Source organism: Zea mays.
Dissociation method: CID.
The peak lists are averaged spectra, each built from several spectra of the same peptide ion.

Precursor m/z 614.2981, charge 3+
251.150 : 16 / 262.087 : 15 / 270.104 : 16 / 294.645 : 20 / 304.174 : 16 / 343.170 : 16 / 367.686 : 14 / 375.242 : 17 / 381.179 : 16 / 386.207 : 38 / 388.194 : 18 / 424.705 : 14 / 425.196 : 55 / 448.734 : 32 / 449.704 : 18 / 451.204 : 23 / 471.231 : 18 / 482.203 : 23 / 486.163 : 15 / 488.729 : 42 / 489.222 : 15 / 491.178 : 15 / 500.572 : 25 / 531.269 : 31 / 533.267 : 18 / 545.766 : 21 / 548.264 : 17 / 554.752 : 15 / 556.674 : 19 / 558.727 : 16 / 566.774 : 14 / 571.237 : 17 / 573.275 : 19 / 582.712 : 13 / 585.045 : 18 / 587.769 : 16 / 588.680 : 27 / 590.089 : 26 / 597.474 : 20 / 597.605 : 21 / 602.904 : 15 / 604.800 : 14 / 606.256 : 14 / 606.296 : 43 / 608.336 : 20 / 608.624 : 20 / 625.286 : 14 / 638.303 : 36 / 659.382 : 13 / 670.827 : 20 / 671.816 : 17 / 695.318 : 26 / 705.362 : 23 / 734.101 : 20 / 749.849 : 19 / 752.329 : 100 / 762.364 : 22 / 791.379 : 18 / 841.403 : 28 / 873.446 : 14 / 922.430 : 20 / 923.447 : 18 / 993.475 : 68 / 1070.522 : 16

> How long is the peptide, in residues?
Residues: 19.

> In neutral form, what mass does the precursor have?
Taking the proton mass 1.00728 off the m/z and then multiplying by 3 gives 1839.872 Da.

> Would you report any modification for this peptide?
None to report.

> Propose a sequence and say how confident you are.
DARPPSHSAGLGGHDGGPR (99%)

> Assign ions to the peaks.
343.170 = b3 | 381.179 = b7²⁺ | 386.207 = y4 | 424.705 = b8²⁺ | 451.204 = b9-H2O²⁺ | 488.729 = b10²⁺ | 489.222 = b10²⁺ isotope | 606.296 = b6-H2O | 608.624 = precursor-NH3³⁺ | 638.303 = y6 | 670.827 = b14²⁺ | 695.318 = y7 | 749.849 = y16²⁺ | 752.329 = y8 | 922.430 = y10 | 923.447 = y10 isotope | 993.475 = y11

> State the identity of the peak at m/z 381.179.
Peak m/z 381.179 -> b7²⁺: the first 7 residues (DARPPSH), charge 2+.

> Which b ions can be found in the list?
b3, b7, b8, b10 and b14.

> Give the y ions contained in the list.
y4, y6, y7, y8, y10, y11 and y16.

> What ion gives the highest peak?
m/z 752.329 is identified as y8, representing the last 8 residues (GGHDGGPR), charge 1+.